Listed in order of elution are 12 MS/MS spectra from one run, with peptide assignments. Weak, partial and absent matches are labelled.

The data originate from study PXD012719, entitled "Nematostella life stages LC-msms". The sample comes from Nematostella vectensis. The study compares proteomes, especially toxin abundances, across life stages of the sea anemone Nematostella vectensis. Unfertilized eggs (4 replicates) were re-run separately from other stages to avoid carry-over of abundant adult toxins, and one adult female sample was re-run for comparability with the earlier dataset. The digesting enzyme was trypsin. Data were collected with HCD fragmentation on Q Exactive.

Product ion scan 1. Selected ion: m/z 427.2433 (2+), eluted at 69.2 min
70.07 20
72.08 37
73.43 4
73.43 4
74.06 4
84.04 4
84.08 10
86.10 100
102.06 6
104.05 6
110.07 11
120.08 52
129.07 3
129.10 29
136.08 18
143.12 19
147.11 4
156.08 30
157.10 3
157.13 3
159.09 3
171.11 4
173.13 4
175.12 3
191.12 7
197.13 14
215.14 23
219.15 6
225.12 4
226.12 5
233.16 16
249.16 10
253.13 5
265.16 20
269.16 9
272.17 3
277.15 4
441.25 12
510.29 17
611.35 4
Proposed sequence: EIGITALH
Reliability: fair, 70%
What each peak is:
70.07 20 n/a
72.08 37 n/a
73.43 4 n/a
73.43 4 n/a
74.06 4 immonium T
84.04 4 immonium E-H2O
84.08 10 n/a
86.10 100 immonium L/I
102.06 6 a1
104.05 6 n/a
110.07 11 immonium H
120.08 52 n/a
129.07 3 n/a
129.10 29 n/a
136.08 18 n/a
143.12 19 n/a
147.11 4 n/a
156.08 30 y1
157.10 3 n/a
157.13 3 n/a
159.09 3 n/a
171.11 4 n/a
173.13 4 n/a
175.12 3 n/a
191.12 7 n/a
197.13 14 n/a
215.14 23 a2
219.15 6 n/a
225.12 4 b2-H2O
226.12 5 n/a
233.16 16 n/a
249.16 10 n/a
253.13 5 n/a
265.16 20 n/a
269.16 9 y2
272.17 3 n/a
277.15 4 n/a
441.25 12 y4
510.29 17 n/a
611.35 4 y6

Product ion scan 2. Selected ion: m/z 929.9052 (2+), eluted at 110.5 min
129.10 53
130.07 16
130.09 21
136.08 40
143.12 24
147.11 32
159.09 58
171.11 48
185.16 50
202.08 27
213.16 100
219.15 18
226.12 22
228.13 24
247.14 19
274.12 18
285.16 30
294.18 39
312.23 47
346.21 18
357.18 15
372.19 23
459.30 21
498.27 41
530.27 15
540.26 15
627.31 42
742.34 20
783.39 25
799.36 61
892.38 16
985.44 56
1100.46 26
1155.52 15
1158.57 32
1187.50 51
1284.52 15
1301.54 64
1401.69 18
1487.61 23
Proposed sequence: VANSWNSDWGDEGFFK
Reliability: firm, 99%
Calculated mass: 1857.7958 Da; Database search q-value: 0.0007; Protein: Peptidase C1A papain C-terminal domain-containing protein (NEMVEDRAFT_v1g191860, A7SNX0); Taxon: Nematostella vectensis
What each peak is:
129.10 53 y1-H2O
130.07 16 n/a
130.09 21 y1-NH3
136.08 40 n/a
143.12 24 a2
147.11 32 y1
159.09 58 immonium W
171.11 48 b2
185.16 50 n/a
202.08 27 internal NS
213.16 100 n/a
219.15 18 n/a
226.12 22 n/a
228.13 24 n/a
247.14 19 n/a
274.12 18 internal SW
285.16 30 b3
294.18 39 y2
312.23 47 n/a
346.21 18 n/a
357.18 15 n/a
372.19 23 b4
459.30 21 n/a
498.27 41 y4
530.27 15 n/a
540.26 15 b5-H2O
627.31 42 y5
742.34 20 y6
783.39 25 n/a
799.36 61 y7
892.38 16 n/a
985.44 56 y8
1100.46 26 y9
1155.52 15 n/a
1158.57 32 n/a
1187.50 51 y10
1284.52 15 y11-NH3
1301.54 64 y11
1401.69 18 n/a
1487.61 23 n/a

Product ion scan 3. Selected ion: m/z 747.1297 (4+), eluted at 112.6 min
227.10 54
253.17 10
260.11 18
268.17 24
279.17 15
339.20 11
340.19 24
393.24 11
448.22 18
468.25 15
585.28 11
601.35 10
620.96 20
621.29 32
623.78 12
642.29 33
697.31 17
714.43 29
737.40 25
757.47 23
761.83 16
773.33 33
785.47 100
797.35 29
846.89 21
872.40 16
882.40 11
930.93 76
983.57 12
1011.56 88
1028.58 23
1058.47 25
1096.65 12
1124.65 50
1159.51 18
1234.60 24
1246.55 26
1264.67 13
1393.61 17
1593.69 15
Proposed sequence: LRPSFLAPELPAVAEFSTGEVMGHSADR selected as M+1
Reliability: firm, 99%
Calculated mass: 2983.4862 Da; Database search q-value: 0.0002; Protein: Trifunctional enzyme subunit beta, mitochondrial (NEMVEDRAFT_v1g120584, A7SJI9); Taxon: Nematostella vectensis
What each peak is:
227.10 54 internal PE
253.17 10 b2-NH3
260.11 18 n/a
268.17 24 internal PAV
279.17 15 n/a
339.20 11 internal PAVA
340.19 24 internal PEL
393.24 11 b7++
448.22 18 y4
468.25 15 internal PAVAE
585.28 11 y5
601.35 10 b5
620.96 20 y18+++
621.29 32 y18+++ isotope
623.78 12 y12++
642.29 33 y6
697.31 17 y13++
714.43 29 b6
737.40 25 n/a
757.47 23 a7
761.83 16 y14++
773.33 33 y7
785.47 100 b7
797.35 29 y15++
846.89 21 y16++
872.40 16 y8
882.40 11 y17++
930.93 76 y18++
983.57 12 a9
1011.56 88 b9
1028.58 23 n/a
1058.47 25 y10
1096.65 12 a10
1124.65 50 b10
1159.51 18 y11
1234.60 24 n/a
1246.55 26 y12
1264.67 13 n/a
1393.61 17 y13
1593.69 15 y15

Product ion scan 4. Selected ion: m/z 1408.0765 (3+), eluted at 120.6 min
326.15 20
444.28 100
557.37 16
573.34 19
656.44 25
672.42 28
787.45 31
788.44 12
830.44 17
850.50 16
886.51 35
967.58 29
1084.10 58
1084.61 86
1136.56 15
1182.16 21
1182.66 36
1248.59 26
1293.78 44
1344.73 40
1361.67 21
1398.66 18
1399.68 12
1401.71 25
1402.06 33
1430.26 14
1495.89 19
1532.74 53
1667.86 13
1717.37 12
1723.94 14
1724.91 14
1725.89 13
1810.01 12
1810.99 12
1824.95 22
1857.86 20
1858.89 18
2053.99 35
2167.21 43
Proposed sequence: KLTMVVDVSC[Carbamidomethyl]DIGNPNNPVPFIENATTPTKPVDVLPLSK selected as M+2
Reliability: good, 90%
Calculated mass: 4219.1909 Da; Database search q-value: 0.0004; Protein: Saccharopine dehydrogenase [NAD(+), L-lysine-forming] (NEMVEDRAFT_v1g165768, A7S2W5); Taxon: Nematostella vectensis
What each peak is:
326.15 20 internal NPN
444.28 100 y4
557.37 16 y5
573.34 19 b5
656.44 25 y6
672.42 28 b6
787.45 31 b7
788.44 12 n/a
830.44 17 n/a
850.50 16 n/a
886.51 35 b8
967.58 29 y9
1084.10 58 y20++
1084.61 86 y20++ isotope
1136.56 15 n/a
1182.16 21 y22++
1182.66 36 y22++ isotope
1248.59 26 b11
1293.78 44 y12
1344.73 40 y25++
1361.67 21 b12
1398.66 18 n/a
1399.68 12 n/a
1401.71 25 p-NH3+++
1402.06 33 n/a
1430.26 14 y27++
1495.89 19 y14
1532.74 53 b14
1667.86 13 y31++
1717.37 12 y32++
1723.94 14 n/a
1724.91 14 n/a
1725.89 13 n/a
1810.01 12 y17
1810.99 12 n/a
1824.95 22 n/a
1857.86 20 b17
1858.89 18 n/a
2053.99 35 b19
2167.21 43 y20

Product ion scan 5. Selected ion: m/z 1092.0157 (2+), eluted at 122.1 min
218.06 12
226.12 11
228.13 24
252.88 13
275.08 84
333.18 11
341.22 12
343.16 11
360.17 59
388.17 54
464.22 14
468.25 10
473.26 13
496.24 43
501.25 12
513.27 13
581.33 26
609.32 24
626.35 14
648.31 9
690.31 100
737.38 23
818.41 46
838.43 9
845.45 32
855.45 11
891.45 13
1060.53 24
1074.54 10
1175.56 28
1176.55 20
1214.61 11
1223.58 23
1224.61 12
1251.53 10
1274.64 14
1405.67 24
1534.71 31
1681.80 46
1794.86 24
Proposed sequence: C[Carbamidomethyl]GGILFEMVDEIKPEMGEK selected as M+1
Reliability: firm, 99%
Calculated mass: 2181.0156 Da; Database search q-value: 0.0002; Protein: Integrin beta (NEMVEDRAFT_v1g80868, A7RGD5); Taxon: Nematostella vectensis
What each peak is:
218.06 12 b2
226.12 11 n/a
228.13 24 internal GGI
252.88 13 n/a
275.08 84 b3
333.18 11 y3
341.22 12 internal GGIL
343.16 11 n/a
360.17 59 a4
388.17 54 b4
464.22 14 y4
468.25 10 n/a
473.26 13 a5
496.24 43 n/a
501.25 12 b5
513.27 13 n/a
581.33 26 n/a
609.32 24 n/a
626.35 14 n/a
648.31 9 b6
690.31 100 y6
737.38 23 n/a
818.41 46 y7
838.43 9 n/a
845.45 32 n/a
855.45 11 n/a
891.45 13 n/a
1060.53 24 y9
1074.54 10 n/a
1175.56 28 y10
1176.55 20 n/a
1214.61 11 n/a
1223.58 23 n/a
1224.61 12 n/a
1251.53 10 b11
1274.64 14 y11
1405.67 24 y12
1534.71 31 y13
1681.80 46 y14
1794.86 24 y15

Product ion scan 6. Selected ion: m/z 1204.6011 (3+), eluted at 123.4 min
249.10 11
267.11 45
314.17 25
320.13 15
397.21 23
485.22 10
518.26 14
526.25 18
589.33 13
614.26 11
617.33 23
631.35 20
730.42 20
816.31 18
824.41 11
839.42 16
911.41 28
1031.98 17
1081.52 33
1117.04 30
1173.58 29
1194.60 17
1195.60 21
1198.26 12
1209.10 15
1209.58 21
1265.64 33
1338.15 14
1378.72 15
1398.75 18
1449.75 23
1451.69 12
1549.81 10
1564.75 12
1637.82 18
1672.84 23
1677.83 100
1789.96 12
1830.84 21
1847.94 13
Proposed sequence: HEAFESDLAAHQDRVDQIVAIAQELNALEYSK selected as M+1
Reliability: good, 90%
Calculated mass: 3609.7700 Da; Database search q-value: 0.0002
What each peak is:
249.10 11 b2-H2O
267.11 45 b2
314.17 25 internal ALE
320.13 15 b3-H2O
397.21 23 y3
485.22 10 b4
518.26 14 n/a
526.25 18 y4
589.33 13 n/a
614.26 11 b5
617.33 23 n/a
631.35 20 n/a
730.42 20 n/a
816.31 18 b7
824.41 11 y7
839.42 16 n/a
911.41 28 b16++
1031.98 17 b18++
1081.52 33 b19++
1117.04 30 b20++
1173.58 29 b21++
1194.60 17 y10
1195.60 21 y10 isotope
1198.26 12 p-H2O+++
1209.10 15 b22++
1209.58 21 n/a
1265.64 33 y11
1338.15 14 n/a
1378.72 15 y12
1398.75 18 n/a
1449.75 23 y13
1451.69 12 n/a
1549.81 10 n/a
1564.75 12 n/a
1637.82 18 n/a
1672.84 23 y30++
1677.83 100 n/a
1789.96 12 y16
1830.84 21 n/a
1847.94 13 n/a

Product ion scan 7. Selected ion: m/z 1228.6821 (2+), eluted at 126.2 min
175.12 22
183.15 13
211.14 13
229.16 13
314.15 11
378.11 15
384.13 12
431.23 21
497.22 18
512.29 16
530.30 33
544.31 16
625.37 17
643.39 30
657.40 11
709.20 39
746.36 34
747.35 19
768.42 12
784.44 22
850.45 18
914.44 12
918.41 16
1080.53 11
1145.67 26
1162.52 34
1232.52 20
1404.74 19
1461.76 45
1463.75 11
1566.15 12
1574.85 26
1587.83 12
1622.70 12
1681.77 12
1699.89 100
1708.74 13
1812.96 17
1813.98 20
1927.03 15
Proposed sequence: LSMVVLLPNEVDGLGKLESSLNK selected as M+1
Reliability: tentative, 60%
What each peak is:
175.12 22 n/a
183.15 13 n/a
211.14 13 n/a
229.16 13 n/a
314.15 11 b3-H2O
378.11 15 n/a
384.13 12 n/a
431.23 21 b4
497.22 18 n/a
512.29 16 b5-H2O
530.30 33 b5
544.31 16 n/a
625.37 17 b6-H2O
643.39 30 b6
657.40 11 n/a
709.20 39 n/a
746.36 34 n/a
747.35 19 n/a
768.42 12 n/a
784.44 22 n/a
850.45 18 y16++
914.44 12 n/a
918.41 16 n/a
1080.53 11 n/a
1145.67 26 n/a
1162.52 34 n/a
1232.52 20 n/a
1404.74 19 n/a
1461.76 45 n/a
1463.75 11 n/a
1566.15 12 n/a
1574.85 26 n/a
1587.83 12 n/a
1622.70 12 n/a
1681.77 12 n/a
1699.89 100 y16
1708.74 13 n/a
1812.96 17 y17
1813.98 20 n/a
1927.03 15 n/a

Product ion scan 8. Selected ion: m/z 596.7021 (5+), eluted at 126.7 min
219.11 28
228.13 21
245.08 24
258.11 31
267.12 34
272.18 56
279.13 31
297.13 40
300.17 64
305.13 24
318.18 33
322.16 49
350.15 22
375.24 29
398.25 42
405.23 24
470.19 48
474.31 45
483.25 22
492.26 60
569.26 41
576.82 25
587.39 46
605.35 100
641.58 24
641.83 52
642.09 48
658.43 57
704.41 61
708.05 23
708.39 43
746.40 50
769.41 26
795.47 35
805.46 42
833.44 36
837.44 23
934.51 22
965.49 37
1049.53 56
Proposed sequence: WYMNFDDDEKQKLIEEVHALVTVR selected as M+1
Reliability: good, 90%
Calculated mass: 2977.4644 Da; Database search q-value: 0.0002; Protein: AP complex subunit sigma (NEMVEDRAFT_v1g101531, A7S269); Taxon: Nematostella vectensis
What each peak is:
219.11 28 n/a
228.13 21 n/a
245.08 24 n/a
258.11 31 n/a
267.12 34 n/a
272.18 56 n/a
279.13 31 n/a
297.13 40 n/a
300.17 64 n/a
305.13 24 n/a
318.18 33 n/a
322.16 49 a2
350.15 22 b2
375.24 29 y3
398.25 42 y7++
405.23 24 n/a
470.19 48 n/a
474.31 45 y4
483.25 22 n/a
492.26 60 n/a
569.26 41 n/a
576.82 25 y10++
587.39 46 y5
605.35 100 n/a
641.58 24 n/a
641.83 52 n/a
642.09 48 n/a
658.43 57 y6
704.41 61 n/a
708.05 23 y18+++
708.39 43 y18+++ isotope
746.40 50 y19+++
769.41 26 n/a
795.47 35 n/a
805.46 42 n/a
833.44 36 y21+++
837.44 23 n/a
934.51 22 n/a
965.49 37 n/a
1049.53 56 n/a

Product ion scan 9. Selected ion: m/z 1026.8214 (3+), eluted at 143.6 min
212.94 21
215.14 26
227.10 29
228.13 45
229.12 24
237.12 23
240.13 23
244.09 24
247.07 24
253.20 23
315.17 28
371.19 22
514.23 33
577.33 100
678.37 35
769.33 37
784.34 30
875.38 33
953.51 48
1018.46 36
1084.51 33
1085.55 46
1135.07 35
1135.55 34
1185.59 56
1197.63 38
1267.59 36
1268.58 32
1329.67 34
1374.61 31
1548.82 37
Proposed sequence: IVGGNDAMHGEWPWQAMLMFQTPLGYK selected as M+1
Reliability: tentative, 60%
What each peak is:
212.94 21 n/a
215.14 26 n/a
227.10 29 n/a
228.13 45 n/a
229.12 24 n/a
237.12 23 n/a
240.13 23 n/a
244.09 24 n/a
247.07 24 n/a
253.20 23 n/a
315.17 28 n/a
371.19 22 n/a
514.23 33 n/a
577.33 100 y5
678.37 35 y6
769.33 37 n/a
784.34 30 n/a
875.38 33 b16++
953.51 48 y8
1018.46 36 n/a
1084.51 33 n/a
1085.55 46 n/a
1135.07 35 n/a
1135.55 34 n/a
1185.59 56 n/a
1197.63 38 y10
1267.59 36 n/a
1268.58 32 n/a
1329.67 34 n/a
1374.61 31 n/a
1548.82 37 n/a

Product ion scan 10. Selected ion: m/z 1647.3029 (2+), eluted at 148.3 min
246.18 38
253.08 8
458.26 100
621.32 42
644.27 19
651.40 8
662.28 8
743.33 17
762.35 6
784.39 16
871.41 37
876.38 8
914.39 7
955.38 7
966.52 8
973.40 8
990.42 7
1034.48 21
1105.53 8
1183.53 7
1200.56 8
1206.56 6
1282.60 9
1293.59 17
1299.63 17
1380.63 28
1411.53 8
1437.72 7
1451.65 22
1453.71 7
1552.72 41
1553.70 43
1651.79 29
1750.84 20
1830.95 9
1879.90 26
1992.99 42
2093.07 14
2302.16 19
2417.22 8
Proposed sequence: GVGMTTDVDNPLVLEVVTASSTAYSYYPDVK selected as M+2
Reliability: firm, 99%
Calculated mass: 3290.5904 Da; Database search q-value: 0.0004; Protein: Dolichyl-diphosphooligosaccharide--protein glycosyltransferase 48 kDa subunit (NEMVEDRAFT_v1g186036, A7S5W3); Taxon: Nematostella vectensis
What each peak is:
246.18 38 y2
253.08 8 n/a
458.26 100 y4
621.32 42 y5
644.27 19 b7-H2O
651.40 8 internal PLVLEV
662.28 8 b7
743.33 17 b8-H2O
762.35 6 n/a
784.39 16 y6
871.41 37 y7
876.38 8 b9
914.39 7 n/a
955.38 7 n/a
966.52 8 n/a
973.40 8 b10-NH3
990.42 7 b10
1034.48 21 y8
1105.53 8 y9
1183.53 7 b12-NH3
1200.56 8 b12
1206.56 6 y10
1282.60 9 b13-NH3
1293.59 17 y11
1299.63 17 b13
1380.63 28 y12
1411.53 8 n/a
1437.72 7 n/a
1451.65 22 y13
1453.71 7 n/a
1552.72 41 y14
1553.70 43 n/a
1651.79 29 y15
1750.84 20 y16
1830.95 9 n/a
1879.90 26 y17
1992.99 42 y18
2093.07 14 n/a
2302.16 19 y21
2417.22 8 n/a

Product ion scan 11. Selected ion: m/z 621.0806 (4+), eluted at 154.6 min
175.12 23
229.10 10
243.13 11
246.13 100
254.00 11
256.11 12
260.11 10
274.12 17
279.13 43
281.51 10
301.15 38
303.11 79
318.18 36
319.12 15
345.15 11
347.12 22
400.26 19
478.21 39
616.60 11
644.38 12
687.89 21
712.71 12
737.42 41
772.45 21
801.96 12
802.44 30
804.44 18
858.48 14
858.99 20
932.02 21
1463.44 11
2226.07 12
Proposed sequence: C[Carbamidomethyl]LASDAFLEVSKELLC[Carbamidomethyl]DLLKR selected as M+1
Reliability: firm, 99%
Calculated mass: 2479.2815 Da; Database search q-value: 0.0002; Protein: BTB domain-containing protein (NEMVEDRAFT_v1g110745, A7SAC2); Taxon: Nematostella vectensis
What each peak is:
175.12 23 y1
229.10 10 n/a
243.13 11 n/a
246.13 100 a2
254.00 11 n/a
256.11 12 b2-H2O
260.11 10 n/a
274.12 17 b2
279.13 43 n/a
281.51 10 n/a
301.15 38 n/a
303.11 79 n/a
318.18 36 n/a
319.12 15 n/a
345.15 11 n/a
347.12 22 n/a
400.26 19 n/a
478.21 39 n/a
616.60 11 n/a
644.38 12 y10++
687.89 21 y11++
712.71 12 y18+++
737.42 41 y12++
772.45 21 n/a
801.96 12 y13++
802.44 30 n/a
804.44 18 y6
858.48 14 y14++
858.99 20 y14++ isotope
932.02 21 y15++
1463.44 11 n/a
2226.07 12 n/a

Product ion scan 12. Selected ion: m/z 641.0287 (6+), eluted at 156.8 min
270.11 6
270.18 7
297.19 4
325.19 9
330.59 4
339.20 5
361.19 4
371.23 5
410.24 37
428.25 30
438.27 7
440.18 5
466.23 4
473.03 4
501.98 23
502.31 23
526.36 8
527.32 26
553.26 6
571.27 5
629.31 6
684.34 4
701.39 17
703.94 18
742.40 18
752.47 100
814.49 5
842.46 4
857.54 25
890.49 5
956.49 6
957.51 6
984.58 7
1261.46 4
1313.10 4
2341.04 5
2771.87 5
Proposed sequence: LGTEVELVDVGTETLPDGSTLPLPPVLLGILGSNPAKK selected as M+1
Reliability: tentative, 60%
What each peak is:
270.11 6 internal PDG
270.18 7 n/a
297.19 4 internal PAK
325.19 9 n/a
330.59 4 n/a
339.20 5 n/a
361.19 4 n/a
371.23 5 internal ILGS
410.24 37 n/a
428.25 30 n/a
438.27 7 n/a
440.18 5 n/a
466.23 4 n/a
473.03 4 n/a
501.98 23 y15+++
502.31 23 y15+++ isotope
526.36 8 n/a
527.32 26 n/a
553.26 6 n/a
571.27 5 internal PDGSTL
629.31 6 b6
684.34 4 n/a
701.39 17 y7
703.94 18 y14++
742.40 18 b7
752.47 100 y15++
814.49 5 n/a
842.46 4 n/a
857.54 25 y17++
890.49 5 n/a
956.49 6 b9
957.51 6 n/a
984.58 7 y10
1261.46 4 n/a
1313.10 4 n/a
2341.04 5 n/a
2771.87 5 n/a